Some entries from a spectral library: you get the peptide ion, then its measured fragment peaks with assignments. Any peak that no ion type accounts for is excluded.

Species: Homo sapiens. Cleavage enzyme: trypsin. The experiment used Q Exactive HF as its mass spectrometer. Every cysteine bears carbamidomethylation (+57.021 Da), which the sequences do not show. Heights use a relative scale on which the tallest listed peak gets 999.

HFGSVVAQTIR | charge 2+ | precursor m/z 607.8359
mz 175.119 abund 254 y1
mz 187.144 abund 64 int. TI-CO
mz 197.128 abund 50 int. TI-H2O
mz 215.139 abund 123 int. TI
mz 257.139 abund 526 a2
mz 285.134 abund 465 b2
mz 324.146 abund 92 b3-H2O
mz 588.345 abund 88 y5
mz 786.483 abund 58 y7
mz 873.515 abund 124 y8
mz 930.537 abund 999 y9
mz 1077.605 abund 680 y10
Confidence in the match: very high

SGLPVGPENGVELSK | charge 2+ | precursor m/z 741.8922
mz 147.113 abund 147 y1
mz 169.133 abund 673 int. PV-CO
mz 197.128 abund 246 int. PV
mz 234.145 abund 129 y2
mz 254.149 abund 145 int. PVG
mz 258.144 abund 97 b3
mz 347.229 abund 70 y3
mz 476.269 abund 114 y4
mz 486.755 abund 47 y9 2+
mz 613.323 abund 255 y12 2+
mz 632.363 abund 89 y6
mz 746.402 abund 129 y7
mz 972.498 abund 335 y9
mz 1012.494 abund 61 y10-NH3
mz 1029.519 abund 999 y10
mz 1128.585 abund 180 y11
mz 1225.643 abund 288 y12
Confidence in the match: very high